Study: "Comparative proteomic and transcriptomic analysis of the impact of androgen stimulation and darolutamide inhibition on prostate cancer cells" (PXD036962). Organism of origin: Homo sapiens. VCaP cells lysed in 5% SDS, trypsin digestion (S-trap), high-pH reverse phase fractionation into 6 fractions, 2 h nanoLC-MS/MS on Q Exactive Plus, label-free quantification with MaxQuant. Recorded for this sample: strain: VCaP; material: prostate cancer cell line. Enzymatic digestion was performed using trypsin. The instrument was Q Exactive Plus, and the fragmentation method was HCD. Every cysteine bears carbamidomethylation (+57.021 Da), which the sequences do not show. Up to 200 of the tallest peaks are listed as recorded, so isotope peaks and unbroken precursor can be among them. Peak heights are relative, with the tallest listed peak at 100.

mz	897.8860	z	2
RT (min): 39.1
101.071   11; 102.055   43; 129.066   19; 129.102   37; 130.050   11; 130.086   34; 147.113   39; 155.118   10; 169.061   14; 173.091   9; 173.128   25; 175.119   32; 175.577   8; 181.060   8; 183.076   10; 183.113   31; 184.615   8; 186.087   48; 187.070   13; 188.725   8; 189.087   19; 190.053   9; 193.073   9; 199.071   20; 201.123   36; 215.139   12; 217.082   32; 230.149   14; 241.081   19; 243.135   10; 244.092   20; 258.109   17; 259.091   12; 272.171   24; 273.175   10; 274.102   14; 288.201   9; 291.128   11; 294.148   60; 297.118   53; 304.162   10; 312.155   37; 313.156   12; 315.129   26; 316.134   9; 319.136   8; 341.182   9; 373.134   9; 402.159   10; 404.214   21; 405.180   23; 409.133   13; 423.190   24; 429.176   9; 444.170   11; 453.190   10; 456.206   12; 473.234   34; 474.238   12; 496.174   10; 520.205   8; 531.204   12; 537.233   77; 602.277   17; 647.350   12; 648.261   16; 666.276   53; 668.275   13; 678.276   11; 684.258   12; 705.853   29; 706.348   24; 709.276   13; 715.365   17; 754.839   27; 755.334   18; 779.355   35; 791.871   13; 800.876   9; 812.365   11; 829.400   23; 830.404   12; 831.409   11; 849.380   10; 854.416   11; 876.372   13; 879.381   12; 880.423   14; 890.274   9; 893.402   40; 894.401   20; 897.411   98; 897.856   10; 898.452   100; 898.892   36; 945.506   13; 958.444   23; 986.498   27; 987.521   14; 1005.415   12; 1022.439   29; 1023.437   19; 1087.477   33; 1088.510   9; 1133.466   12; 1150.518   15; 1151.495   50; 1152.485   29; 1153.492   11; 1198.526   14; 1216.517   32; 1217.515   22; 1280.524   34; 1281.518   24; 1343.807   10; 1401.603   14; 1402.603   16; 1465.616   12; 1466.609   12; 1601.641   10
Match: LSEGQEEENLENEM[Oxidation]K, near certain
Mods: oxidation on M14
Monoisotopic mass: 1793.7625 Da
Precursor error: -2.8 ppm
Bonds covered: 12 of 14
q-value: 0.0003
Protein's organism: Homo sapiens
Precursor neutral mass: 1793.757 Da
Order not fixed by the main ion series: L1-S2, G4-Q5
Peak annotations: y4 (537.233), y2 (294.148), y5 (666.276), EGQ-H2O internal (297.118), y9 (1151.495), imm E (102.055), y7 (893.402), y1 (147.113), y1-H2O (129.102), b3-H2O (312.155), b2 (201.123), y6 (779.355), y1-NH3 (130.086), y10 (1280.524), y4-CH4SO (473.234), b2-H2O (183.113), y8 (1022.439), EGQ internal (315.129), a2 (173.128), y3 (423.190), y10 isotope (1281.518), y8-CH4SO (958.444), y3-H2O (405.180), y7-CH4SO (829.400), y7 isotope (894.401), y8 isotope (1023.437), y6-CH4SO (715.365), y5-CH4SO (602.277), y12-CH4SO isotope (1402.603), y5-H2O (648.261), y2-CH4SO (230.149), y12-CH4SO (1401.603), SEG internal (274.102), y7-NH3 (876.372), y12 isotope (1466.609), y9-H2O (1133.466), b3-H2O isotope (313.156), y7-CH4SO isotope (830.404), y8-NH3 (1005.415), y12 (1465.616), y4-CH4SO isotope (474.238), imm Q (101.071), y7-CH4SO 2nd isotope (831.409), EGQE internal (444.170), SEGQ internal (402.159), EEN internal (373.134), EGQ internal isotope (316.134), y4-NH3 (520.205)